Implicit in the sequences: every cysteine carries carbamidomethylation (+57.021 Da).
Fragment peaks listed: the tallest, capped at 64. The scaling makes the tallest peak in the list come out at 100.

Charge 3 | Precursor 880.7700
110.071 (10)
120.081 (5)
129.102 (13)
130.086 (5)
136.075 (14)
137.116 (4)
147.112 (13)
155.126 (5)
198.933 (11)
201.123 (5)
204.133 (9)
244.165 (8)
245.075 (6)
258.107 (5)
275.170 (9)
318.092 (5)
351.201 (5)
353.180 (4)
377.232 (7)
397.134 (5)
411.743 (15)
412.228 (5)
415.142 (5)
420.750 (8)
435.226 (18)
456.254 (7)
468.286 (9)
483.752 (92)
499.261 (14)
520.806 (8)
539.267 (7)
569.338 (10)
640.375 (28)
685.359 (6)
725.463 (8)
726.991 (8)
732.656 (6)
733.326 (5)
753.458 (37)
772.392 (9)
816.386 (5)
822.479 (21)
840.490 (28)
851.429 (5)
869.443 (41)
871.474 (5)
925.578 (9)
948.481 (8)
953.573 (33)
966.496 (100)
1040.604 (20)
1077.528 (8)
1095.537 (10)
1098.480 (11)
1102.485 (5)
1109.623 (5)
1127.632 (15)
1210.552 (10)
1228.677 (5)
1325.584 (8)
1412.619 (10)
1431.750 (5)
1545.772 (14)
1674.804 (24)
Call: RVAELALSLSSTSDDEPPSSVSHGAK
Chance of being right: 0.99
Other possibilities: none
Modifications: none
Chemical formula: C110H182N32O43
Mass error: -5.9 ppm
Cleavages seen: 19 of 25
Protein: Cap-specific mRNA (nucleoside-2'-O-)-methyltransferase 1 (CMTR1, Q8N1G2)
Location: 19-44
Organism: Homo sapiens
Measured neutral mass: 2639.288 Da
Order not shown by the fragments: R1-E4, S20-V21, G24-A25
Ions assigned: 147.112 is y1, 275.170 is y3, 412.228 is y4, 499.261 is y5, 685.359 is y7, 772.392 is y8, 869.443 is y9, 435.226 is y9(2+), 966.496 is y10, 483.752 is y10(2+), 1095.537 is y11, 1325.584 is y13, 1412.619 is y14, 456.254 is b4, 569.338 is b5, 640.375 is b6, 753.458 is b7, 377.232 is b7(2+), 840.490 is b8, 420.750 is b8(2+), 953.573 is b9, 1040.604 is b10, 520.806 is b10(2+), 1127.632 is b11, 1228.677 is b12, 1545.772 is b15, 1674.804 is b16, 129.102 is y1-H2O, 130.086 is y1-NH3, 201.123 is y2-NH3, 851.429 is y9-H2O, 948.481 is y10-H2O, 1077.528 is y11-H2O, 539.267 is y11-H2O(2+), 120.081 is b2-NH3(2+), 822.479 is b8-H2O, 411.743 is b8-H2O(2+), 468.286 is b9-H2O(2+), 1109.623 is b11-H2O, 725.463 is a7, 925.578 is a9, 245.075 is internal DE, 318.092 is internal SDD, 110.071 is Imm-H

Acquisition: In terms of species, the sample is from Homo sapiens. Recorded for this sample: strain: HEK293; material: cells; extract: total proteome; method: SILAC labelling; fraction: 10. Digestion protease: trypsin. Precursors were fragmented using HCD.